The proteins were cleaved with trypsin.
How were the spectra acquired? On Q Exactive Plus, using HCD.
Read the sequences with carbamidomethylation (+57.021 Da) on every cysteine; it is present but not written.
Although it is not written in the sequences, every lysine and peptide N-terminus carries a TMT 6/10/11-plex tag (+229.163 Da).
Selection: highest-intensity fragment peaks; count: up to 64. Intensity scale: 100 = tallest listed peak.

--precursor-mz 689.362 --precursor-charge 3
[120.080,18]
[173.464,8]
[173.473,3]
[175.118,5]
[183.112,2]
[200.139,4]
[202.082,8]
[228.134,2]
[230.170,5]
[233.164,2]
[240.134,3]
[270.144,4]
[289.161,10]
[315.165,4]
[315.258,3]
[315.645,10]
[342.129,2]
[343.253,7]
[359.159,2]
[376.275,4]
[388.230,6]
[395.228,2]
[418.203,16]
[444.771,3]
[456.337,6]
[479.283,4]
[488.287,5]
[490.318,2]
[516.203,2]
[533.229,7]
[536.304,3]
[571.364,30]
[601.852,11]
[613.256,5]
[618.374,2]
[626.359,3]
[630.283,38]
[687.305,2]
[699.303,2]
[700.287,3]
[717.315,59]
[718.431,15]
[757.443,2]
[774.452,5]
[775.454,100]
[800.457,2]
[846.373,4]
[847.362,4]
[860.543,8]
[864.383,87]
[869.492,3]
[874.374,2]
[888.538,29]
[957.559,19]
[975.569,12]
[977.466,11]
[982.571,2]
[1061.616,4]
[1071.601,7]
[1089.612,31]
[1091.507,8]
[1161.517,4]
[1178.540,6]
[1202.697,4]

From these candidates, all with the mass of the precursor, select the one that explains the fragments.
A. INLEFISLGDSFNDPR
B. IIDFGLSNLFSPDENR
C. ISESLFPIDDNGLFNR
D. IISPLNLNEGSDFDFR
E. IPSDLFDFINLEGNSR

IIDFGLSNLFSPDENR, choice B. For the b and y ions, the match counts are 2 for A, 21 for B, 4 for C, 4 for D and 2 for E.

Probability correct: 99%
Interpreted peaks:
| m/z | ion |
|---|---|
| 175.118 | y1+ |
| 289.161 | y2+ |
| 418.203 | y3+ |
| 533.229 | y4+ |
| 630.283 | y5+ |
| 315.645 | y5++ |
| 717.315 | y6+ |
| 359.159 | y6++ |
| 864.383 | y7+ |
| 977.466 | y8+ |
| 1091.507 | y9+ |
| 1178.540 | y10+ |
| 343.253 | b1+ |
| 456.337 | b2+ |
| 571.364 | b3+ |
| 718.431 | b4+ |
| 775.454 | b5+ |
| 888.538 | b6+ |
| 975.569 | b7+ |
| 1089.612 | b8+ |
| 1202.697 | b9+ |
| 516.203 | y4-NH3+ |
| 613.256 | y5-NH3+ |
| 699.303 | y6-H2O+ |
| 700.287 | y6-NH3+ |
| 846.373 | y7-H2O+ |
| 847.362 | y7-NH3+ |
| 1161.517 | y10-NH3+ |
| 757.443 | b5-H2O+ |
| 957.559 | b7-H2O+ |
| 1071.601 | b8-H2O+ |
| 315.258 | a1+ |
| 860.543 | a6+ |
| 1061.616 | a8+ |
| 200.139 | int. NL-CO |
| 202.082 | int. SN |
| 228.134 | int. NL |
| 315.165 | int. LSN |
| 342.129 | int. PDE |
| 120.080 | Imm-F |
| 230.170 | tag ion |